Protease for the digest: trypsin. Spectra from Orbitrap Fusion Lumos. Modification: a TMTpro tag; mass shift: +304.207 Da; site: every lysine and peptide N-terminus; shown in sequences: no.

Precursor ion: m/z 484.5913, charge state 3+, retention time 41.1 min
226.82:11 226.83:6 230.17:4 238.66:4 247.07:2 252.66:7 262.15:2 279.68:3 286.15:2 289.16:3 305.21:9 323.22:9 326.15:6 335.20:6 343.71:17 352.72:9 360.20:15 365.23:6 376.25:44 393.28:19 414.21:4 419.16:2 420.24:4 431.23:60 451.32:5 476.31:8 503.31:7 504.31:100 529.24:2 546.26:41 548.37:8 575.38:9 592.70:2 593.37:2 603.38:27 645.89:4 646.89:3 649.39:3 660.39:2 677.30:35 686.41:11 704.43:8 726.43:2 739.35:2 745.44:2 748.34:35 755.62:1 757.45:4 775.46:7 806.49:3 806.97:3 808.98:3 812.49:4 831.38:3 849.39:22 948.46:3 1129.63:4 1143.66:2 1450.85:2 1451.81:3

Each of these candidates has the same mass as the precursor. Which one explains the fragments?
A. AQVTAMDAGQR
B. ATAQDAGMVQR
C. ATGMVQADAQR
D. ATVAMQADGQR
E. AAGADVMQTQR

Final answer: A, AQVTAMDAGQR. The b and y ions that match come to 12 for A, 1 for B, 1 for C, 3 for D and 3 for E.

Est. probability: 0.99
Peak assignments: 504.31 [b2], 431.23 [y4], 376.25 [b1], 546.26 [y5], 748.34 [y7], 677.30 [y6], 603.38 [b3], 849.39 [y8], 360.20 [y3], 686.41 [b4-H2O], 305.21 [whole tag], 575.38 [a3], 704.43 [b4], 476.31 [a2], 775.46 [b5], 757.45 [b5-H2O], 414.21 [y4-NH3], 948.46 [y9], 831.38 [y8-H2O], 286.15 [y2-NH3], 529.24 [y5-NH3], 247.07 [MD internal], 419.16 [TAMD internal]